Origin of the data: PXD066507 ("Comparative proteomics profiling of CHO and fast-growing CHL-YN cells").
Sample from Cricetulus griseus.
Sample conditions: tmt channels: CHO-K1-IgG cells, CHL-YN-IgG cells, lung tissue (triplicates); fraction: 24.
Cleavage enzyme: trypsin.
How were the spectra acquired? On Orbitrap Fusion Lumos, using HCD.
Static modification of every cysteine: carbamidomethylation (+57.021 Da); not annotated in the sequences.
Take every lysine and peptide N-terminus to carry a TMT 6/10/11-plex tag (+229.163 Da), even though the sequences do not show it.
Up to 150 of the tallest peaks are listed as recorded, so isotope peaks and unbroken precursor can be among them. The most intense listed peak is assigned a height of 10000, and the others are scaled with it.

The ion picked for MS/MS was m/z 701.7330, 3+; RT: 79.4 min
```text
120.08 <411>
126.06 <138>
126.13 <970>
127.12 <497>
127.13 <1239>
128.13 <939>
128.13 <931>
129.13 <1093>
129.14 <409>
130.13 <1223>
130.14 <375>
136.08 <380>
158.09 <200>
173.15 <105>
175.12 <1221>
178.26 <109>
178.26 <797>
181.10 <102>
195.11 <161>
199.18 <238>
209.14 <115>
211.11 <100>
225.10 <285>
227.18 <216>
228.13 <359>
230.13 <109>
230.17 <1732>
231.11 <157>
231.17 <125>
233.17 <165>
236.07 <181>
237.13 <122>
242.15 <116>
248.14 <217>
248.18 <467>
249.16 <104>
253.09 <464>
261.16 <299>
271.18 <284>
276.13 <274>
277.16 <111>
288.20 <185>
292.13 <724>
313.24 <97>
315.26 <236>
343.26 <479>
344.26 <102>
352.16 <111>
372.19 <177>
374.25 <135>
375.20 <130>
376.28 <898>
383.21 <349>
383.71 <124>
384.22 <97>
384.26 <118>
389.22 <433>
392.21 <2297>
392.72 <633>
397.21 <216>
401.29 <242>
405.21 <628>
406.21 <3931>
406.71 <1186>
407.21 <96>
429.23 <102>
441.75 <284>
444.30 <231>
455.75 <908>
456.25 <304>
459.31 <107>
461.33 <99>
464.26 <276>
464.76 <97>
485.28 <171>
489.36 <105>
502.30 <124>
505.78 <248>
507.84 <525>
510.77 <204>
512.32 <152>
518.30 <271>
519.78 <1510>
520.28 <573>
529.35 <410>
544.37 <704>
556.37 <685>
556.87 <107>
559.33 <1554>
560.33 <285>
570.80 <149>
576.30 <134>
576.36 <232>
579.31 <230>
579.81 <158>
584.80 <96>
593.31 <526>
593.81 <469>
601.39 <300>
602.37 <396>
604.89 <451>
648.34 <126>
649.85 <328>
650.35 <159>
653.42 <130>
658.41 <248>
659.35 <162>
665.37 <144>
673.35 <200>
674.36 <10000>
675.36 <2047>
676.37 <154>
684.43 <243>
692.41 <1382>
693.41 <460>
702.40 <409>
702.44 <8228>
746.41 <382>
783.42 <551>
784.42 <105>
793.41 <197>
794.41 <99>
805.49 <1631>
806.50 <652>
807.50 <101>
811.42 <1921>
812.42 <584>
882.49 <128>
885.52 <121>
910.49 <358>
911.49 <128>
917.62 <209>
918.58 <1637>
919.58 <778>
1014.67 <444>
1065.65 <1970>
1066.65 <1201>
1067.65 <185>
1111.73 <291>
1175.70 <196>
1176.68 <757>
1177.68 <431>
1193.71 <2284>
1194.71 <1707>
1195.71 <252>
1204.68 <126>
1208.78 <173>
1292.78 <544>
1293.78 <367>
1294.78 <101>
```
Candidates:
- LTDDHVQFLIYQILR [almost certain]
PTMs: only the fixed ones
Chemical formula: C95[13C]4H156N23[15N]O26
Intensity explained: 73%
Cleavages seen: 14 of 14
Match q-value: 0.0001
Peak assignments:
175.12	y1
288.20	y2
401.29	y3
529.35	y4
692.41	y5
805.49	y6
918.58	y7
1065.65	y8
1193.71	y9
1292.78	y10
343.26	b1
444.30	b2
559.33	b3
674.36	b4
811.42	b5
406.21	b5++
910.49	b6
455.75	b6++
519.78	b7++
593.31	b8++
649.85	b9++
158.09	y1-NH3
271.18	y2-NH3
384.26	y3-NH3
512.32	y4-NH3
1176.68	y9-NH3
793.41	b5-H2O
397.21	b5-H2O++
510.77	b7-H2O++
584.80	b8-NH3++
315.26	a1
783.42	a5
882.49	a6
199.18	int(LI-CO)
209.14	int(HV-CO)
225.10	int(DH-CO)
227.18	int(LI)
228.13	int(VQ)
233.17	int(FL-CO)
237.13	int(HV)
242.15	int(QI)
248.14	int(QF-CO)
249.16	int(IY-CO)
253.09	int(DH)
261.16	int(FL)
276.13	int(QF)
277.16	int(IY)
292.13	int(YQ)
352.16	int(DHV)
374.25	int(FLI)
375.20	int(VQF)
389.22	int(QFL)
405.21	int(IYQ)
502.30	int(QFLI)
518.30	int(LIYQ)
120.08	imm(F)
136.08	imm(Y)
230.17	tag ion
126.13	tag reporter
127.12	tag reporter
127.13	tag reporter
128.13	tag reporter
128.13	tag reporter
129.13	tag reporter
129.14	tag reporter
130.13	tag reporter
130.14	tag reporter
231.17	tag ion 13C
344.26	b1 13C
406.71	b5++ 13C
407.21	b5++ 13C2
456.25	b6++ 13C
520.28	b7++ 13C
560.33	b3 13C
593.81	b8++ 13C
650.35	b9++ 13C
675.36	b4 13C
676.37	b4 13C2
693.41	y5 13C
784.42	a5 13C
794.41	b5-H2O 13C
806.50	y6 13C
807.50	y6 13C2
812.42	b5 13C
911.49	b6 13C
919.58	y7 13C
1066.65	y8 13C
1067.65	y8 13C2
1177.68	y9-NH3 13C
1194.71	y9 13C
1195.71	y9 13C2
1293.78	y10 13C
1294.78	y10 13C2